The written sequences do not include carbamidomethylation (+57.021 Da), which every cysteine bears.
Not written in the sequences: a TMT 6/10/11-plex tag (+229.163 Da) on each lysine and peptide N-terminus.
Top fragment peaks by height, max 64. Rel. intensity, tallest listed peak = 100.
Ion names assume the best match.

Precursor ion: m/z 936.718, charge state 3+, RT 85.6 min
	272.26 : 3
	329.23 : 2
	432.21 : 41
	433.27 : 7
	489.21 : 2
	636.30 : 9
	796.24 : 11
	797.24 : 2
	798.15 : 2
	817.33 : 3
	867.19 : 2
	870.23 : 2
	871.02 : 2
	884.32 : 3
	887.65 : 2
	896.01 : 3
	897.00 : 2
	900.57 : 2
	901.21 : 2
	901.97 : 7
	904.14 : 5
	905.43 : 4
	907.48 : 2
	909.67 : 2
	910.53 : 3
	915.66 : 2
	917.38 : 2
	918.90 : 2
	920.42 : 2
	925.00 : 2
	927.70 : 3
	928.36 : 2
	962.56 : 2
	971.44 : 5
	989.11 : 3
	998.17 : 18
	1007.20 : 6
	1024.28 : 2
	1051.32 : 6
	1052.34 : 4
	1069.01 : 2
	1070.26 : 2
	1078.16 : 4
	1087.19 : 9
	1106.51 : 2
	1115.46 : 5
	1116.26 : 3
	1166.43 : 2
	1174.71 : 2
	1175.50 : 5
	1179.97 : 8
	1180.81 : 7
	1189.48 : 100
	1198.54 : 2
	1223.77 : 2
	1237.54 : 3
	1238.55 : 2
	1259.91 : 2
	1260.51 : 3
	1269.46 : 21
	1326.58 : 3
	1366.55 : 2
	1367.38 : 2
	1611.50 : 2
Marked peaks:
| m/z | ion |
|---|---|
| 272.26 | y2+ +PR |
| 432.21 | y3+ +C |
| 636.30 | y5+ +GF |
| 796.24 | y6+ +C |
| 867.19 | y7+ +A |
| 1198.54 | y10+ +EDS |
| 329.23 | b1+ +V |
| 489.21 | b2+ +C |
| 817.33 | b6+ |
| 1237.54 | b10+ |
| 1366.55 | b11+ +E |
| 971.44 | b16++ |
| 1087.19 | b18++ +AC |
| 1115.46 | b19++ +G |
| 1269.46 | b21++ +FC |
| 918.90 | b15-H2O++ |
| 998.17 | b17-H2O++ |
| 1179.97 | b20-H2O++ |
| 433.27 | y3+ M+1 |
| 797.24 | y6+ M+1 |
| 1238.55 | b10+ M+1 |
| 1367.38 | b11+ M+1 |
Suggested sequence: VCGPSSSFGEEDEEDSACGFCPR (0.99)
Share of listed intensity explained: 42% | Cleavages seen: 12 of 22 | Observed mass: 2807.132 Da

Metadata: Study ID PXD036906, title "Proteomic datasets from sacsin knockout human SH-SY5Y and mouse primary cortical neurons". Species: Mus musculus. Lysates acetone precipitated, reduced, alkylated, trypsin digested, TMT labelled and mixed, high pH reversed-phase fractionated into 24 concatenated fractions; nanoLC C18 on Orbitrap Fusion Lumos in SPS-MS3 mode. Protease for the digest: trypsin. Fragmentation type: CID. Expect fragment mass errors of up to 0.5 m/z.